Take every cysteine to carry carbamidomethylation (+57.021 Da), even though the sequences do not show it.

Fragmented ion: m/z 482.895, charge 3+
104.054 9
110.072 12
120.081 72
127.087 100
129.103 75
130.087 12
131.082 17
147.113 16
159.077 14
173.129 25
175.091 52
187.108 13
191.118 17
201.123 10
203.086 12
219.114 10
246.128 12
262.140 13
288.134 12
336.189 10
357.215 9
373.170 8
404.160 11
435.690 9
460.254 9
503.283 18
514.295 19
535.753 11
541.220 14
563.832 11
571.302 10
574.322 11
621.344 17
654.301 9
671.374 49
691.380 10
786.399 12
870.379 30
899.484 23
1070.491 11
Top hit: GTFASLSELHCD[Dehydrated]K
Reliability: probable, 85%
Other candidates: none close
Monoisotopic mass: 1445.6609 Da | Intensity explained: 40% | Backbone bonds with an ion: 7 of 12 | Neutral mass: 1445.663 Da | Stretches of unproven order: G1-T2, F3-A4, S5-L6, S7-E8, C11-D12
Fragment assignments:
110.072 → imm(H)
120.081 → imm(F)
129.103 → y1-H2O
130.087 → y1-NH3
131.082 → a2
147.113 → y1
159.077 → b2
288.134 → b3-H2O
404.160 → y3
435.690 → y7²⁺
535.753 → y9²⁺
541.220 → y4
654.301 → y5
870.379 → y7
1070.491 → y9

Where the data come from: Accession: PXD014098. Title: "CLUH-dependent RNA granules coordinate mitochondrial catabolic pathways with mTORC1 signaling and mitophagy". Organism(s): Mus musculus. Experimental condition: material: primary hepatocytes; genotype: liver-specific Cluh knockout. Protein cleavage by trypsin. Acquisition details: instrument Q Exactive, fragmentation HCD.